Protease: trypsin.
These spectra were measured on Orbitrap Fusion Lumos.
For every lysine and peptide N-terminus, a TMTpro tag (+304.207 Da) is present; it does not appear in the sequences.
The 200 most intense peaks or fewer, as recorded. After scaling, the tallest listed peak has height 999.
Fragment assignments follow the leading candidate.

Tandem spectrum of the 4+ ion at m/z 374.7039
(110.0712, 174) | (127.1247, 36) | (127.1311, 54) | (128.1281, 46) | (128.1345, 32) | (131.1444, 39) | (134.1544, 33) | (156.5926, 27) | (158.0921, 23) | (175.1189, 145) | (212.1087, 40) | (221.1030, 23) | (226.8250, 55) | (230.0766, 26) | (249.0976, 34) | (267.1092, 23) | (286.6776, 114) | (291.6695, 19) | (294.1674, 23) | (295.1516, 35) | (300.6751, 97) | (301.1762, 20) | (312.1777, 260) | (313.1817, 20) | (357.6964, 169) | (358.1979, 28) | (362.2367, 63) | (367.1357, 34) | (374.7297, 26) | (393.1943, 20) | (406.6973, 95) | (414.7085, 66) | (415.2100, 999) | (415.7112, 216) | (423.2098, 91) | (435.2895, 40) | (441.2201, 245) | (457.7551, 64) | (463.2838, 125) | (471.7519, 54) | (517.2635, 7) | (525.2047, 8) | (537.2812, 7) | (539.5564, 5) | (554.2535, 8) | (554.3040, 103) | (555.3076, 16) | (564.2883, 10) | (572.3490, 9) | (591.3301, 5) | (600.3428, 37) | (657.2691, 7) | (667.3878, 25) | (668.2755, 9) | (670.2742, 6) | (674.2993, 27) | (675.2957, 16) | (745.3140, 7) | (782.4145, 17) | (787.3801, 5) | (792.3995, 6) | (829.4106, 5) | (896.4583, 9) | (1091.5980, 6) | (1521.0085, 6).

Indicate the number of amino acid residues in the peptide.
Number of residues: 10.

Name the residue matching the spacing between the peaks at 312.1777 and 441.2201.
Delta = 129.0424; match: glutamate (E) (residue mass 129.0426).

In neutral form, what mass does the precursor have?
The m/z less the proton mass (1.00728), all multiplied by 4, is 1494.786 Da.

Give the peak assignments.
110.07 H immonium
127.12 reporter
127.13 reporter
128.13 reporter
128.13 reporter
131.14 reporter
134.15 reporter
156.59 y(2)++
158.09 y(1)-NH3
175.12 y(1)
212.11 y(3)-H2O++
230.08 ND internal
249.10 EH-H2O internal
267.11 EH internal
291.67 b(3)-H2O++
294.17 y(2)-H2O
295.15 y(2)-NH3
300.68 b(3)++
301.18 b(3)++ 13C
312.18 y(2)
313.18 y(2) 13C
357.70 b(4)++
358.20 b(4)++ 13C
362.24 b(1)
367.14 HND internal
406.70 b(5)-NH3++
415.21 b(5)++
415.71 b(5)++ 13C
423.21 y(3)-H2O
435.29 a(2)
441.22 y(3)
463.28 b(2)
471.75 b(6)++
517.26 y(8)++
537.28 y(4)-NH3
554.30 y(4)
555.31 y(4) 13C
572.35 a(3)
600.34 b(3)
667.39 y(5)
782.41 y(6)
829.41 b(5)
896.46 y(7)

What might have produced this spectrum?
  GTHNDLLEHR: 99%

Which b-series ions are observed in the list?
b1, b2, b3, b4, b5 and b6.

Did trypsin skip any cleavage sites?
Zero missed sites.

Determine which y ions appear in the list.
y1, y2, y3, y4, y5, y6, y7 and y8.

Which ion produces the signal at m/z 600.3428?
m/z: 600.3428 | Ion: b(3) | Description: the first 3 residues (GTH), charge 1+